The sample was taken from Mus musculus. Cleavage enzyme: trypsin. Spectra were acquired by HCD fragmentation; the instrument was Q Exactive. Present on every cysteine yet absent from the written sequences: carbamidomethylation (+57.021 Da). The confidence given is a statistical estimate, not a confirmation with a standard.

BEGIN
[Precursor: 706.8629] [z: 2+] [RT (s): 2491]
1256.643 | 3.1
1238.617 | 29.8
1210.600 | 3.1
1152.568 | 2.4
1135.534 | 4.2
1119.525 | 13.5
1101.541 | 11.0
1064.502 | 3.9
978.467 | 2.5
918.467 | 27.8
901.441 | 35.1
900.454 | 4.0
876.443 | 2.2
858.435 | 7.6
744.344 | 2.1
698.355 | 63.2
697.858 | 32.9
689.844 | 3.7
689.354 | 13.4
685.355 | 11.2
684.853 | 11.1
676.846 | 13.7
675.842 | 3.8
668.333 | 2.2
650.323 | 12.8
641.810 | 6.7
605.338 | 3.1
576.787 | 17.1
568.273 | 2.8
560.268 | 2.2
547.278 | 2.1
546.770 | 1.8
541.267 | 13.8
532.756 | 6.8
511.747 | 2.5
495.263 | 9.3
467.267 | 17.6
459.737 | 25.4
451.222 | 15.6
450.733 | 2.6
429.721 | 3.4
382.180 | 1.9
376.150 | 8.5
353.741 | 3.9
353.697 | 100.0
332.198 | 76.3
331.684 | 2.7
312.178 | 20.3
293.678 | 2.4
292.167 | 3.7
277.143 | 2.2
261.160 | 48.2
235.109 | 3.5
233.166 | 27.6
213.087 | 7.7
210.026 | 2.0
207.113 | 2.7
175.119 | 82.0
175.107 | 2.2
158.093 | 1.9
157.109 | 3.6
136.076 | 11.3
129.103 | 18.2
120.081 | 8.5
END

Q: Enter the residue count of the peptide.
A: A total of 11 residues.

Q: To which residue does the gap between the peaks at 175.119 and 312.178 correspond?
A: The step is 137.059; histidine (H) has residue mass 137.059 and matches it.

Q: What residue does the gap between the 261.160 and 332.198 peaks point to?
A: Here the gap is 71.038, a match for alanine (A) with its residue mass of 71.037.

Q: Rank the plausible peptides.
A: LFAYPDTHRHR
ID confidence: confident

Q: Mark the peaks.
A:
m/z 175.12: y_1
m/z 312.18: y_2
m/z 605.34: y_4
m/z 353.70: y_5++
m/z 918.47: y_7
m/z 459.74: y_7++
m/z 541.27: y_8++
m/z 1152.57: y_9
m/z 576.79: y_9++
m/z 650.32: y_10++
m/z 261.16: b_2
m/z 332.20: b_3
m/z 495.26: b_4
m/z 1101.54: b_9
m/z 1238.62: b_10
m/z 157.11: y_1-H2O
m/z 158.09: y_1-NH3
m/z 689.35: y_5-NH3
m/z 900.45: y_7-H2O
m/z 901.44: y_7-NH3
m/z 450.73: y_7-H2O++
m/z 451.22: y_7-NH3++
m/z 1064.50: y_8-NH3
m/z 532.76: y_8-NH3++
m/z 1135.53: y_9-NH3
m/z 568.27: y_9-NH3++
m/z 641.81: y_10-NH3++
m/z 233.17: a_2
m/z 467.27: a_4
m/z 697.86: precursor-H2O++
m/z 698.36: precursor-NH3++
m/z 207.11: int. AY-CO
m/z 213.09: int. PD
m/z 235.11: int. AY
m/z 376.15: int. YPD
m/z 382.18: int. FAY
m/z 120.08: Imm-F
m/z 136.08: Imm-Y

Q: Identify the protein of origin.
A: Catalase (Cat, P24270), residues 355 to 365 (not unique: other genes encoding it, 1).

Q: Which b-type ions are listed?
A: b2, b3, b4, b9 and b10.

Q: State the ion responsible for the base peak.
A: m/z 353.697 = y_5++; the last 5 residues (THRHR), charge 2+.

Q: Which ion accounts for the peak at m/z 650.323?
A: The peak at m/z 650.323 belongs to y_10++, i.e. the last 10 residues (FAYPDTHRHR), charge 2+.